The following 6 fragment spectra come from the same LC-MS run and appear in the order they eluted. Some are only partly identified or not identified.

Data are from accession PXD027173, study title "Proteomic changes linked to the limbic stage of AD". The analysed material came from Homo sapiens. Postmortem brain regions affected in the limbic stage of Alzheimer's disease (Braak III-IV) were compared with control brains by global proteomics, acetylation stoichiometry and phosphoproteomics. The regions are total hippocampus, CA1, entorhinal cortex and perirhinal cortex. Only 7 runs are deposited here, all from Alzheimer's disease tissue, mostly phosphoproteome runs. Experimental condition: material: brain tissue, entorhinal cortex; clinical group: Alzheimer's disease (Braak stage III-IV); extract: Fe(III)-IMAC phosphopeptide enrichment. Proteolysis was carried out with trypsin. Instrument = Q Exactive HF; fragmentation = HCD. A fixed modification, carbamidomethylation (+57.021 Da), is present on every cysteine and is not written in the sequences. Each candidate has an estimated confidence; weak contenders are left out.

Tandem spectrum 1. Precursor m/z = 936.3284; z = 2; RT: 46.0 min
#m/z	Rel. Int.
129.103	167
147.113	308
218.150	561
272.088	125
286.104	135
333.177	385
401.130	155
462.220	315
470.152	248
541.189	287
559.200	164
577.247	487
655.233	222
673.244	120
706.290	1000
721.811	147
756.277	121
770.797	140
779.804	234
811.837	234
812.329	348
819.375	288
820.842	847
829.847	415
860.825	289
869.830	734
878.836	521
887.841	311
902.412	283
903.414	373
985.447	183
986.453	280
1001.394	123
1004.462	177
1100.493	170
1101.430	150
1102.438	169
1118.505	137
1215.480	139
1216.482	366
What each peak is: 129.103 y1-H2O; 147.113 y1; 218.150 y2; 286.104 b3-H2O; 333.177 y3; 401.130 b4-H2O; 462.220 y4; 559.200 b6-H3PO4; 577.247 y5; 673.244 b7-H3PO4; 706.290 y6; 819.375 y7; 902.412 y8-H3PO4; 1101.430 y9; 1102.438 y9+i; 1215.480 y10
Possible identities:
* ESSDS(ph)ANTT(ph)IEDEDAK [speculative]
* ESS(ph)DSANTT(ph)IEDEDAK [speculative]
* ES(ph)SDSANTT(ph)IEDEDAK [speculative]
* ESSDS(ph)ANT(ph)TIEDEDAK [speculative]

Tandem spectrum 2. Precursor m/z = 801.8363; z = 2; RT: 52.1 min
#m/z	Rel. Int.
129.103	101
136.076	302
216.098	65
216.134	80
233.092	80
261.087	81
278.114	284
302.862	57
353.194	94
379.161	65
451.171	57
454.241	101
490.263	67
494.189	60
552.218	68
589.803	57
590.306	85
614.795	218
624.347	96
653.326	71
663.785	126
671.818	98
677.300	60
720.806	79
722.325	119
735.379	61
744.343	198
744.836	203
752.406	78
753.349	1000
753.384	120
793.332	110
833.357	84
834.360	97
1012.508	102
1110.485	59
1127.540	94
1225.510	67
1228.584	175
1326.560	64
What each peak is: 129.103 y1-H2O; 136.076 Imm-Y; 216.134 y2-H3PO4; 261.087 b2-NH3; 278.114 b2; 353.194 y3-H3PO4; 379.161 b3; 451.171 y3; 454.241 y4-H3PO4; 494.189 b4; 552.218 y4; 624.347 y6-H3PO4; 722.325 y6; 752.406 y7-H3PO4; 833.357 y7-NH3
Possible identities:
* YNTDCVQGLTHS(ph)K [firm]
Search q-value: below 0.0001
Order taken from the database: Y1-N2, C5-Q7, G8-L9, H11-K13

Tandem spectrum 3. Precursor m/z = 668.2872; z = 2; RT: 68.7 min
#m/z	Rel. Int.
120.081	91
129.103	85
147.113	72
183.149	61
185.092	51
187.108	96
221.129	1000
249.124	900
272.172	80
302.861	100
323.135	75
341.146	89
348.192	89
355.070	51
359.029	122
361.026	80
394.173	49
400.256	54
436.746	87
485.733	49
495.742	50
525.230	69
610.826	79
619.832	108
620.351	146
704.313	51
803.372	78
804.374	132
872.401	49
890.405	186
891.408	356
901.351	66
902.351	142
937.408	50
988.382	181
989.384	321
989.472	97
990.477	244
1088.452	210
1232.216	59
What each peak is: 120.081 Imm-F; 129.103 y1-H2O; 147.113 y1; 187.108 int VS; 221.129 a2; 249.124 b2; 348.192 b3; 400.256 y4-H3PO4; 803.372 y8-H3PO4; 890.405 y9-H3PO4; 901.351 y8; 988.382 y9; 989.472 y10-H3PO4
Possible identities:
* TFVSGACDAS(ph)IK [good]
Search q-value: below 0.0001
Order taken from the database: T1-F2, G5-I11

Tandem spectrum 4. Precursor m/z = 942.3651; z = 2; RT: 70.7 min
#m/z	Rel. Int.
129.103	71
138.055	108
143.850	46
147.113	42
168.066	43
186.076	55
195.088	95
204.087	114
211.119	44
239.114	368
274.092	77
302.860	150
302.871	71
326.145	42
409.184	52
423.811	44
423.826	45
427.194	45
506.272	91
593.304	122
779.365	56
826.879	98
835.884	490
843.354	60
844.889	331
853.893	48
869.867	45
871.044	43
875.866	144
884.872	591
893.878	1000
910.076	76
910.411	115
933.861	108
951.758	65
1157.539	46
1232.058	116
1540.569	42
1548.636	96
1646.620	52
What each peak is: 211.119 a2; 239.114 b2; 326.145 b3; 409.184 b4-H2O; 427.194 b4; 506.272 y4; 593.304 y5; 779.365 y7; 1540.569 y14-H2O
Possible identities:
* THSTSSS(ph)LGS(ph)GESPFSR [speculative]
* THSTSS(ph)S(ph)LGSGESPFSR [speculative]
* THSTSS(ph)SLGS(ph)GESPFSR [speculative]
* THSTS(ph)SS(ph)LGSGESPFSR [speculative]

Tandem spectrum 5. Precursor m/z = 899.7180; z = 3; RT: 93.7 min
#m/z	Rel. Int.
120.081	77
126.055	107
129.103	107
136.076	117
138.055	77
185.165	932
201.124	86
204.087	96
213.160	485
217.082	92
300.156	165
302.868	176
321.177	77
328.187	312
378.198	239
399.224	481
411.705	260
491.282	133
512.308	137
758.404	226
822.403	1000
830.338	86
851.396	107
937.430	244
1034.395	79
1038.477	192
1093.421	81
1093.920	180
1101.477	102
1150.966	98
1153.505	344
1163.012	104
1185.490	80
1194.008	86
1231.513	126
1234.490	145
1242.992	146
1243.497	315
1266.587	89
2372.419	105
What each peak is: 129.103 y1-H2O; 185.165 a2; 201.124 int SL; 213.160 b2; 217.082 int DT; 300.156 int DAI; 321.177 y3; 328.187 b3; 378.198 y4; 399.224 b4; 411.705 y8(2+); 491.282 y5; 512.308 b5; 758.404 y8-CH4SO; 822.403 y8; 830.338 b14(2+); 937.430 y9; 1038.477 y10; 1093.421 y19(2+); 1093.920 y19(2+)+i; 1153.505 y11; 1185.490 y21(2+); 1194.008 y22-H3PO4(2+); 1234.490 y22-NH3(2+); 1242.992 y22(2+); 1243.497 y22(2+)+i; 1266.587 y12
Possible identities:
* LVDAICDKM(ox)S(ph)DSLDTDPSM(ox)LGSSK [tentative]
* LVDAICDKM(ox)SDS(ph)LDTDPSM(ox)LGSSK [tentative]

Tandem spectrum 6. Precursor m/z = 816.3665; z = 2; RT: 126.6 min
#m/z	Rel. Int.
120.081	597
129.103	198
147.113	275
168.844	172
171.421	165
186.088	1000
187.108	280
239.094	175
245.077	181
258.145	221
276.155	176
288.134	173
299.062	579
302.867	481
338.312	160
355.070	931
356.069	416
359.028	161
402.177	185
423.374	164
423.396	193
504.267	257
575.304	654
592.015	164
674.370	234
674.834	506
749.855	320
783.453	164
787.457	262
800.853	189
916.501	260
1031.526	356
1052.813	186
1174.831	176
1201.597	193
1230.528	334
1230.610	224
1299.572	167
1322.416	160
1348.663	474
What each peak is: 120.081 Imm-F; 129.103 y1-H2O; 147.113 y1; 186.088 b2; 245.077 int DE; 258.145 y2-H2O; 276.155 y2; 402.177 b4-H3PO4; 504.267 y4; 575.304 y5; 674.370 y6; 674.834 y12-H3PO4(2+); 787.457 y7; 916.501 y8; 1031.526 y9; 1201.597 y11-H3PO4; 1299.572 y11; 1348.663 y12-H3PO4
Possible identities:
* GQFS(ph)TDELVAEVEK [good]
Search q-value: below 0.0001
Order taken from the database: G1-Q2, S4-T5, E11-V12